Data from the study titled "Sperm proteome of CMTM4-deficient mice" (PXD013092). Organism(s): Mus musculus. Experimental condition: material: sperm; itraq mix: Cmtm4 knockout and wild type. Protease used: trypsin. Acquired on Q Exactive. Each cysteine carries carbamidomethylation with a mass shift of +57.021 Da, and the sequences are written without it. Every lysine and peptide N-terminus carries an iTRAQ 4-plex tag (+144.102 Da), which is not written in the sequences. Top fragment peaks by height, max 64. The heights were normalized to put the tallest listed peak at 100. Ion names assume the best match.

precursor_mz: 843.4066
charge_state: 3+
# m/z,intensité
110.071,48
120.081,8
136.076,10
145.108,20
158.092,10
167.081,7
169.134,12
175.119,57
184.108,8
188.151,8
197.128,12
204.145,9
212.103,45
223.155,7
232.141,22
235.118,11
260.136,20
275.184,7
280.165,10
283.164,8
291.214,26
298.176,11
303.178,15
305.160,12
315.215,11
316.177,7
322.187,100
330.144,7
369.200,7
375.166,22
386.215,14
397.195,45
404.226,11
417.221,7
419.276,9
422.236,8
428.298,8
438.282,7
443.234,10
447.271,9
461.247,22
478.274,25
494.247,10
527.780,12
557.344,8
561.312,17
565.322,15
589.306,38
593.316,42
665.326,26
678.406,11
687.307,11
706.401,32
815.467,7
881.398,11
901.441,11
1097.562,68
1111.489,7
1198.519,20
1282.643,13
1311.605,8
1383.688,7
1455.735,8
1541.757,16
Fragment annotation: 175.119 is y1; 322.187 is y2; 665.326 is y5; 881.398 is y7; 1111.489 is y9; 1198.519 is y10; 1311.605 is y11; 260.136 is b1; 397.195 is b2; 494.247 is b3; 593.316 is b4; 706.401 is b5; 422.236 is b6²⁺; 527.780 is b8²⁺; 158.092 is y1-NH3; 305.160 is y2-NH3; 232.141 is a1; 369.200 is a2; 565.322 is a4; 678.406 is a5; 169.134 is internal-PV-CO; 184.108 is internal-PN-CO; 197.128 is internal-PV; 212.103 is internal-PN; 235.118 is internal-HP; 375.166 is internal-PNY; 447.271 is internal-HPVI; 110.071 is H immonium; 120.081 is F immonium; 136.076 is Y immonium; 145.108 is whole tag
Top hit: DHPVIHPNYLSTETDVEDFR (prob. 99%)
Modifications: only the fixed ones
Mass error: -4.8 ppm
Matched intensity: 60%
Bond coverage: 14 of 19
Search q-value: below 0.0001
From protein: Choline dehydrogenase, mitochondrial (Chdh, Q8BJ64)
Position in protein: 446-465
Neutral mass: 2527.198 Da
Residues whose order the peaks leave open: P7-N8, T12-E13, T14-D15, V16-D18